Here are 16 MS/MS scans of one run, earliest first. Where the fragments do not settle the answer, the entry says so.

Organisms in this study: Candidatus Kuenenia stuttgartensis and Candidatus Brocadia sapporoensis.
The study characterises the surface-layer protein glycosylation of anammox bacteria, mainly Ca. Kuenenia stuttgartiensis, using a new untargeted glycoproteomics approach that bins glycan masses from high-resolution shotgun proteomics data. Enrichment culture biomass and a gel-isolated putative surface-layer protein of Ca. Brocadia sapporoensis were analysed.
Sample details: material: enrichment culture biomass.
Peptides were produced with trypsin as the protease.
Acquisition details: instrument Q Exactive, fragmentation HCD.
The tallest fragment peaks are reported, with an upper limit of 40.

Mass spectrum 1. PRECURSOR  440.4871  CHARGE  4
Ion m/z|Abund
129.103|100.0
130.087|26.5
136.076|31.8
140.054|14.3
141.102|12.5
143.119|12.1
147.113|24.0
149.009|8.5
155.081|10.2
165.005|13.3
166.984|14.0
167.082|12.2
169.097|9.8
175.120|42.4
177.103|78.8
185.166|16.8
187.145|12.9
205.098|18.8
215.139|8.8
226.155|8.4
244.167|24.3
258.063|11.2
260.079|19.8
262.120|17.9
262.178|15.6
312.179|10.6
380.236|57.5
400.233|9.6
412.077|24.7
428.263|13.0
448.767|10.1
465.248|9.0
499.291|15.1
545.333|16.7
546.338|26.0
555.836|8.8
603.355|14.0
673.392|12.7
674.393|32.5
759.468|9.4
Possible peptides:
- KGM[Oxidation]DAELTHPAIFRR isolated at M+1 (high)
Mods: oxidation on M3
Measured neutral mass: 1757.919 Da (M+1 peak)
Fragment annotation: 167.08 (b3^2) | 169.10 (b2-17) | 175.12 (y1) | 380.24 (y6^2) | 448.77 (y7^2) | 499.29 (y8^2) | 555.84 (y9^2) | 759.47 (y6)

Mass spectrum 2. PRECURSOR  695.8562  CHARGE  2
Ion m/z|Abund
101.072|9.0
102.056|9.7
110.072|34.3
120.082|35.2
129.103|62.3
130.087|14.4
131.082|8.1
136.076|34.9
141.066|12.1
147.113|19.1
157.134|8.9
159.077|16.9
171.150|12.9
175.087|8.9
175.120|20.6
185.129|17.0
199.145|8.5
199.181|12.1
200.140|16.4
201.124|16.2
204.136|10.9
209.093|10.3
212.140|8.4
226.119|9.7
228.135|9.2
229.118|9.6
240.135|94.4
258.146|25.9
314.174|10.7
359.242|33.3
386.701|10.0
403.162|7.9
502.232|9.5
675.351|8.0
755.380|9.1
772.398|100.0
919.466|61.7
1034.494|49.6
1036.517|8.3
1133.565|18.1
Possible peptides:
- GTVVDFPNSD[Methyl]AVR (low)
- GTVVDFPNSDAVR[Methyl] (very low)
Measured neutral mass: 1389.698 Da
Fragment annotation (first sequence): 120.08 (imm. F) | 131.08 (a2) | 141.07 (b2-18) | 159.08 (b2) | 171.15 (VV-28 internal) | 175.12 (y1) | 199.15 (VV internal) | 201.12 (TV internal) | 240.14 (b3-18) | 258.15 (b3) | 314.17 (VVD internal) | 386.70 (y7^2) | 675.35 (y6) | 772.40 (y7) | 919.47 (y8) | 1034.49 (y9) | 1133.57 (y10)

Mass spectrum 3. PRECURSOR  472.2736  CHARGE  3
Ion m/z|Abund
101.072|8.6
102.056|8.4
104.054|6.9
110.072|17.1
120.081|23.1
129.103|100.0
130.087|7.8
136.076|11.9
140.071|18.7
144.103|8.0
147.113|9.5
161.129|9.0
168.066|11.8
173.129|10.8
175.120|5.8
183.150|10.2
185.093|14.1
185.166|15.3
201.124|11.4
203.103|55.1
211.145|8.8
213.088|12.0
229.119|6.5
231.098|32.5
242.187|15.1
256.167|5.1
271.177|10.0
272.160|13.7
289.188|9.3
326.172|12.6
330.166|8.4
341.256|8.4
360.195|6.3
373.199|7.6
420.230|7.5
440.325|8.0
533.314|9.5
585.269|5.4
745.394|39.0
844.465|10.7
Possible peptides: no reliable match
Measured neutral mass: 1413.799 Da

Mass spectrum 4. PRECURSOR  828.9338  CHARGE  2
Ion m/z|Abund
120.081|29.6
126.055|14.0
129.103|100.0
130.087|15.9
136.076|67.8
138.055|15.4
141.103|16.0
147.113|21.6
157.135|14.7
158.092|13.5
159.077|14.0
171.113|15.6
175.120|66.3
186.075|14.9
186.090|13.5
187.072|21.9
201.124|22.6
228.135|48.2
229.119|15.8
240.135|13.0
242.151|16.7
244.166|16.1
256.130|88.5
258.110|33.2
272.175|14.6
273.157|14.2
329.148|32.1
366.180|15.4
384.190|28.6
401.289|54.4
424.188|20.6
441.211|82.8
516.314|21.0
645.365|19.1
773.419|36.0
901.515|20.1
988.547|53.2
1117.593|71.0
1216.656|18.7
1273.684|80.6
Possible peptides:
- [Formyl]-NLQGVESKQEDLIR (moderate)
Measured neutral mass: 1655.853 Da
Fragment annotation: 158.09 (y1-17) | 175.12 (y1) | 186.09 (QG internal) | 201.12 (VE-28 internal) | 228.14 (a2) | 229.12 (VE internal) | 242.15 (LQ internal) | 256.13 (b2) | 258.11 (QE internal) | 366.18 (b3-18) | 384.19 (b3) | 401.29 (y3) | 424.19 (b4-17) | 441.21 (b4) | 516.31 (y4) | 645.37 (y5) | 773.42 (y6) | 901.52 (y7) | 988.55 (y8) | 1117.59 (y9) | 1216.66 (y10) | 1273.68 (y11)

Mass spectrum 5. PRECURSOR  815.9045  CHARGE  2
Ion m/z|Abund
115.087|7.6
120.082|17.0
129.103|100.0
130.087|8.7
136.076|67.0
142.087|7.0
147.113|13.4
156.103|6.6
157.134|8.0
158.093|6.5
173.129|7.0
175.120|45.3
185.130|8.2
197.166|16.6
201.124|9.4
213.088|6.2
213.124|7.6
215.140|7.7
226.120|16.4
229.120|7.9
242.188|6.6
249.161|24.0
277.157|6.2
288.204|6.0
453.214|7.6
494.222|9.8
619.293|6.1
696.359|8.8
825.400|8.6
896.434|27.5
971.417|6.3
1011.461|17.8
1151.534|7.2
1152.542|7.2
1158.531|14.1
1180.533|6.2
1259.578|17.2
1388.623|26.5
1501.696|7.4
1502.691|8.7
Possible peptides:
- KIETFDAENYMIR isolated at M+1 (very high)
Mods: none
Measured neutral mass: 1629.794 Da (M+1 peak)
Fragment annotation: 120.08 (imm. F) | 136.08 (imm. Y) | 158.09 (y1-17) | 175.12 (y1) | 242.19 (b2) | 288.20 (y2) | 696.36 (y5) | 825.40 (y6) | 896.43 (y7) | 1011.46 (y8) | 1158.53 (y9) | 1259.58 (y10) | 1388.62 (y11) | 1501.70 (y12) | 1502.69 (y12 M+1)

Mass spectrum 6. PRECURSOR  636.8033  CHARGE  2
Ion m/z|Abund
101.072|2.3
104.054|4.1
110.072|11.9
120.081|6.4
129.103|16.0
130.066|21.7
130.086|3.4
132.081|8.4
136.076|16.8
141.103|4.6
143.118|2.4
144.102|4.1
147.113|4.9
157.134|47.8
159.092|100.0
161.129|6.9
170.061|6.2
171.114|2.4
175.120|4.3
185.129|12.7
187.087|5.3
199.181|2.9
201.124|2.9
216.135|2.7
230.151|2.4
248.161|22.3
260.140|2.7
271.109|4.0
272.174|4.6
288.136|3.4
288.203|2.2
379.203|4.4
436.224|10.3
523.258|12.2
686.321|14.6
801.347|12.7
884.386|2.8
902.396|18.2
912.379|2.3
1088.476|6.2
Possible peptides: no confident match
Measured neutral mass: 1271.592 Da

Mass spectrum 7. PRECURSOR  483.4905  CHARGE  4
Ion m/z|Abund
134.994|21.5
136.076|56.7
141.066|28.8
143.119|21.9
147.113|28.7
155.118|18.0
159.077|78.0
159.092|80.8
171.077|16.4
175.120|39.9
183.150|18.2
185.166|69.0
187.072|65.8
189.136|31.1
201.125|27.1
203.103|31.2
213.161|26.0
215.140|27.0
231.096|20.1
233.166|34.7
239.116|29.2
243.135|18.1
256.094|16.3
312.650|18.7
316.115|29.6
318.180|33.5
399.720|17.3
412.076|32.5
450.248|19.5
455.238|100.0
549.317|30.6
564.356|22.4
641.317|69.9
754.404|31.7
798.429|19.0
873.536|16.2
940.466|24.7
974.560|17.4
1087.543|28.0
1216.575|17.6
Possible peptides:
- GTDAEIKEFGELWHE[Methyl]R (moderate)
- GTDAEIKEFGELWHER[Methyl] (very low)
Measured neutral mass: 1929.933 Da
Fragment annotation (first sequence): 141.07 (b2-18) | 159.08 (b2) | 159.09 (imm. W) | 175.12 (y1) | 187.07 (DA internal) | 215.14 (EI-28 internal) | 243.14 (EI internal) | 256.09 (b3-18) | 312.65 (y4-17^2) | 316.12 (DAE internal) | 318.18 (y2) | 455.24 (y3) | 641.32 (y4) | 754.40 (y5) | 940.47 (y7) | 1087.54 (y8) | 1216.58 (y9)

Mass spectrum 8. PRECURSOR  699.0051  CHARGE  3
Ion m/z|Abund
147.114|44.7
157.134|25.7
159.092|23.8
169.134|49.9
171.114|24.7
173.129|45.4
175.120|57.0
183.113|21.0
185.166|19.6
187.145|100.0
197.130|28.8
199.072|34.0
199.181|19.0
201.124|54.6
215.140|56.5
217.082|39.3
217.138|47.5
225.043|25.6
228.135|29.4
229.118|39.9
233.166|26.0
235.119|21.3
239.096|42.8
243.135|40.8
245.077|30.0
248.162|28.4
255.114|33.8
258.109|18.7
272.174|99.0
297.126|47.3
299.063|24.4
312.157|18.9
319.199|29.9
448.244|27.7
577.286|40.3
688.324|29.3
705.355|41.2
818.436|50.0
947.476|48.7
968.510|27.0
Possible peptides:
- IMDESELSELEIQEEATK isolated at M+1 (high)
Mods: none
Measured neutral mass: 2093.993 Da (M+1 peak)
Fragment annotation: 147.11 (y1) | 217.14 (a2) | 248.16 (y2) | 319.20 (y3) | 448.24 (y4) | 577.29 (y5) | 688.32 (y6-17) | 705.36 (y6) | 818.44 (y7) | 947.48 (y8)

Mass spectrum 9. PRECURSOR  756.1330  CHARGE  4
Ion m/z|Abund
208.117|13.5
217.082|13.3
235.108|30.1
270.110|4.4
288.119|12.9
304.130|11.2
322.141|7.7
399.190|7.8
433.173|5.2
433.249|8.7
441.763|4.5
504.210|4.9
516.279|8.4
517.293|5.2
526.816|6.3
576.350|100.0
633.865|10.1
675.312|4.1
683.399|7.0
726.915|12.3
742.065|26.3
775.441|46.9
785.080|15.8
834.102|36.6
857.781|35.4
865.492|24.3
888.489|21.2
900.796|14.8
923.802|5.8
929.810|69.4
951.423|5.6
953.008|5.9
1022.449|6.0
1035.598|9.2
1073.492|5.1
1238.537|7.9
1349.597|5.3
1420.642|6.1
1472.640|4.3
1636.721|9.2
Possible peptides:
- SFSEAFEYREPEPSVDVGLPLRPTE[Methyl]R (moderate)
- SFSEAFEYREPEPSVDVGLPLRPTER[Methyl] (very low)
- SFSEAFEYREPEPSVDVGLPLR[Methyl]PTER (very low)
Measured neutral mass: 3020.503 Da
Fragment annotation (first sequence): 217.08 (SE internal) | 235.11 (b2) | 270.11 (SEA-18 internal) | 288.12 (SEA internal) | 304.13 (b3-18) | 322.14 (b3) | 399.19 (PSVD internal) | 433.17 (b4-18) | 433.25 (y7-17^2) | 441.76 (y7^2) | 504.21 (b5-18) | 516.28 (y4) | 517.29 (y14^3) | 526.82 (y9^2) | 576.35 (y10^2) | 633.87 (y11^2) | 683.40 (y12^2) | 726.92 (y13^2) | 742.07 (y19^3) | 775.44 (y14^2) | 785.08 (y20^3) | 834.10 (y21^3) | 857.78 (y22^3) | 865.49 (y7-17) | 888.49 (y16^2) | 900.80 (y23^3) | 929.81 (y24^3) | 953.01 (y17^2) | 1035.60 (y9-17) | 1472.64 (b12)

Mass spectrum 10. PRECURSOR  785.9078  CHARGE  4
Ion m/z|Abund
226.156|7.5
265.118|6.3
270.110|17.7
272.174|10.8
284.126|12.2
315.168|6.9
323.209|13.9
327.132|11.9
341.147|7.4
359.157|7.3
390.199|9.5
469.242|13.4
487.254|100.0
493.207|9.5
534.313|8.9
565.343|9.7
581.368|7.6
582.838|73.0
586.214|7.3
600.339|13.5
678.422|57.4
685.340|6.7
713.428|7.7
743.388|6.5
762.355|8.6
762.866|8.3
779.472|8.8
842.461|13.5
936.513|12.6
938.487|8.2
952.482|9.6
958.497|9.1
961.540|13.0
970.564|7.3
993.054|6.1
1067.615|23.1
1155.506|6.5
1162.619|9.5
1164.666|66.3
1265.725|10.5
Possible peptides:
- IGPDNSGDVYHLGLTATYTPPKELLPGEGK isolated at M+1 (high)
Mods: none
Measured neutral mass: 3139.602 Da (M+1 peak)
Fragment annotation: 226.16 (PK internal) | 265.12 (TY internal) | 270.11 (GPD internal) | 284.13 (PGE internal) | 315.17 (y3-18) | 323.21 (PPK internal) | 327.13 (PDN internal) | 341.15 (PGEG internal) | 359.16 (SGDV internal) | 390.20 (y4) | 469.24 (y5-18) | 487.25 (y5) | 534.31 (y10^2) | 581.37 (PKELL internal) | 582.84 (y11^2) | 586.21 (PDNSGD internal) | 600.34 (y6) | 678.42 (PPKELL internal) | 713.43 (y7) | 842.46 (y8) | 936.51 (y18^2) | 970.56 (y9) | 993.05 (y19^2) | 1067.62 (y10) | 1155.51 (b11) | 1164.67 (y11) | 1265.73 (y12)

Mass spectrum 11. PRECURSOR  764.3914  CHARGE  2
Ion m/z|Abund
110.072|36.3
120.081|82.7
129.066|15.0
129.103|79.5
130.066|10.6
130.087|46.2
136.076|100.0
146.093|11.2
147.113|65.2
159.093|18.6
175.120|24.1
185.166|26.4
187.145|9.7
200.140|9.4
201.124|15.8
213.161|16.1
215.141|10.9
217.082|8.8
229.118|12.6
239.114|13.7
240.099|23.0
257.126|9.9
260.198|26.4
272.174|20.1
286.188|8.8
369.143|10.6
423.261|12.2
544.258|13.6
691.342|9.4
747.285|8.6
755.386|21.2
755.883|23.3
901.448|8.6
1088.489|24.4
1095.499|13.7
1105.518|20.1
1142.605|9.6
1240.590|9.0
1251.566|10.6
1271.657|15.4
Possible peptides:
- QQELQDLVEYLK, carrying a sodium ion in place of a proton (+21.982 Da) at an undetermined site (high)
Measured neutral mass: 1526.768 Da
Fragment annotation: 129.10 (y1-18) | 130.09 (y1-17) | 136.08 (imm. Y) | 147.11 (y1) | 185.17 (LV-28 internal) | 201.12 (DL-28 internal) | 213.16 (LV internal) | 229.12 (DL internal) | 239.11 (b2-18) | 240.10 (b2-17) | 257.13 (b2) | 260.20 (y2) | 369.14 (b3-17) | 423.26 (y3) | 755.39 (p-18^2) | 755.88 (p-17^2) | 1088.49 (b9-17) | 1105.52 (b9) | 1142.61 (y9) | 1251.57 (b10-17) | 1271.66 (y10)

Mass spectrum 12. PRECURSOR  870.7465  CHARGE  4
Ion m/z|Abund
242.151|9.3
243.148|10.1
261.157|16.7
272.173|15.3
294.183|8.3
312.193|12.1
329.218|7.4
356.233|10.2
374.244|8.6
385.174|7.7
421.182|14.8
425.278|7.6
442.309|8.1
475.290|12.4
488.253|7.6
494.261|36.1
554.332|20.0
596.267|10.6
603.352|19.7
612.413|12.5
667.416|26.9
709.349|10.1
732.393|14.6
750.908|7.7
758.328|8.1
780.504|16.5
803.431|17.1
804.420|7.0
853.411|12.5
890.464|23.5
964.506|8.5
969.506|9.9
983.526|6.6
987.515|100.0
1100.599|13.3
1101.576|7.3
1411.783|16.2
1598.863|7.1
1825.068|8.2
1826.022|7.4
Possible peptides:
- SKIIGIDLGTSN[Deamidated]SAAAVLIGGKPTIIPSAEGATIGGK isolated at M+1 (low)
- SKIIGIDLGTSNSAAAVLIGGKPTIIPSAEGATIGGK isolated at M+2 (very low)
Measured neutral mass: 3478.957 Da (M+1 peak)
Fragment annotation (first sequence): 242.15 (AAV internal) | 243.15 (y3-18) | 261.16 (y3) | 312.19 (b3-17) | 329.22 (b3) | 356.23 (y4-18) | 374.24 (y4) | 385.17 (PSAE internal) | 425.28 (b4-17) | 442.31 (b4) | 475.29 (y5) | 494.26 (y11^2) | 603.35 (y7) | 612.41 (b6) | 732.39 (y8) | 750.91 (b16^2) | 803.43 (y9) | 890.46 (y10) | 969.51 (y11-18) | 987.52 (y11) | 1100.60 (y12) | 1411.78 (y15) | 1826.02 (b19)

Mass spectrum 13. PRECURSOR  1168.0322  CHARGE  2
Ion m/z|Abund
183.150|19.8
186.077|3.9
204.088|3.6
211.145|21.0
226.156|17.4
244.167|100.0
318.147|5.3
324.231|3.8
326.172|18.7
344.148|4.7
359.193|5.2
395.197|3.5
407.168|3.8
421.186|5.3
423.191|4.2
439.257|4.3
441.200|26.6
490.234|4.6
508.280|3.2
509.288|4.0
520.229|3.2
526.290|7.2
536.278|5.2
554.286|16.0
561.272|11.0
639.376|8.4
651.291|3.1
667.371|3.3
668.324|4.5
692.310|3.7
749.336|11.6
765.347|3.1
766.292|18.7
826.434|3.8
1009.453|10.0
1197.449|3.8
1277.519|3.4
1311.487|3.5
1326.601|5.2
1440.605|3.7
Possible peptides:
- LPLDDLNNYD[Dehydrated]GNPYGMAMDPK (high)
Mods: dehydration on D10
Measured neutral mass: 2334.050 Da
Fragment annotation: 183.15 (a2) | 211.15 (b2) | 226.16 (y2-18) | 244.17 (y2) | 318.15 (PYG internal) | 324.23 (b3) | 326.17 (PLD internal) | 344.15 (LDD internal) | 359.19 (y3) | 439.26 (b4) | 441.20 (PLDD internal) | 490.23 (y4) | 526.29 (a5) | 536.28 (b5-18) | 554.29 (b5) | 561.27 (y5) | 639.38 (a6) | 667.37 (b6) | 668.32 (PLDDLN internal) | 692.31 (y6) | 749.34 (y7) | 1009.45 (y9) | 1277.52 (y12) | 1326.60 (b12) | 1440.61 (y13)

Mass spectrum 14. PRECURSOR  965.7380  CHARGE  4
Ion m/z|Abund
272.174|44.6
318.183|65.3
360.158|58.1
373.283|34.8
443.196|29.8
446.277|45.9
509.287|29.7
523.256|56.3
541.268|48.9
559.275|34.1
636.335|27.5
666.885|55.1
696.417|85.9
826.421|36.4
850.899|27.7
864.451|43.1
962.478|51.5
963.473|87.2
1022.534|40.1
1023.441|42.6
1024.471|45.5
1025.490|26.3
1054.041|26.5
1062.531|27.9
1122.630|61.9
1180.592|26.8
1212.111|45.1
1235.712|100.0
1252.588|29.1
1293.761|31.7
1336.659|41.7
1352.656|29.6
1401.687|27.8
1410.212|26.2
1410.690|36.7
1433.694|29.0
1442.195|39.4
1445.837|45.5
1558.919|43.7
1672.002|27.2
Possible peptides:
- GTTEGLIFGVPDFTSTEFQSSM[Oxidation]TDKQIIDHINKGK isolated at M+2 (low)
Measured neutral mass: 3858.923 Da (M+2 peak)
Fragment annotation: 318.18 (IFG internal) | 360.16 (PDF internal) | 446.28 (y4) | 541.27 (b6-18) | 559.28 (b6) | 696.42 (y6) | 1212.11 (y21^2) | 1293.76 (y11) | 1433.69 (y25-17^2) | 1442.20 (y25^2)

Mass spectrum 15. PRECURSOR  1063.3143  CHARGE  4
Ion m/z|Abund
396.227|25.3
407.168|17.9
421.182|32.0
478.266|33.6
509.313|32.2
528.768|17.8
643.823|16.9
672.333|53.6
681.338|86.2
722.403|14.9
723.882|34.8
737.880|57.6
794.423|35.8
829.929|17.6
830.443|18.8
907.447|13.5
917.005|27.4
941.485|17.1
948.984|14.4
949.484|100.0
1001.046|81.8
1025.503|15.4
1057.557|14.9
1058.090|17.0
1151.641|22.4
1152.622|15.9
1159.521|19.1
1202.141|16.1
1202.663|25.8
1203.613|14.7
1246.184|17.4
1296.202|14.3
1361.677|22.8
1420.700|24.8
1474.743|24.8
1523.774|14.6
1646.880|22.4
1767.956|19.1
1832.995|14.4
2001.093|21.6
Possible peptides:
- NTQHPHILDFTGIIATSTSTLPAPVLSGLNSNYRDEIKK isolated at M+1 (high)
Mods: none
Measured neutral mass: 4249.228 Da (M+1 peak)
Fragment annotation: 528.77 (b9^2) | 643.82 (b11-18^2) | 672.33 (b12-18^2) | 681.34 (b12^2) | 737.88 (b13^2) | 794.42 (b14^2) | 829.93 (b15^2) | 917.01 (y16^2) | 941.49 (b8) | 1001.05 (y18^2) | 1151.64 (y21^2) | 1152.62 (y9) | 1202.14 (y22^2) | 1203.61 (b10) | 1296.20 (y24^2) | 1361.68 (b12) | 1474.74 (b13) | 1523.77 (y13) | 1767.96 (y33^2) | 1833.00 (y16) | 2001.09 (y18)

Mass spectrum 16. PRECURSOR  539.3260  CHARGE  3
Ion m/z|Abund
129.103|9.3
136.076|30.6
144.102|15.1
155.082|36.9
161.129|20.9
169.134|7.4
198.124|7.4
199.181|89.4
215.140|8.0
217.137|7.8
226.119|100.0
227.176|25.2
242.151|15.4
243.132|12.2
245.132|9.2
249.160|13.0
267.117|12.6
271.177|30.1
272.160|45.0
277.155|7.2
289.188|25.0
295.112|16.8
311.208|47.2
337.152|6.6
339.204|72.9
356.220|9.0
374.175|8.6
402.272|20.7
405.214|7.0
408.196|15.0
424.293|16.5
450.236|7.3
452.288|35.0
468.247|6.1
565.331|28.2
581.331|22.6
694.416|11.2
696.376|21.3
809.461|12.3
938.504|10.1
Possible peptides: none found
Measured neutral mass: 1614.956 Da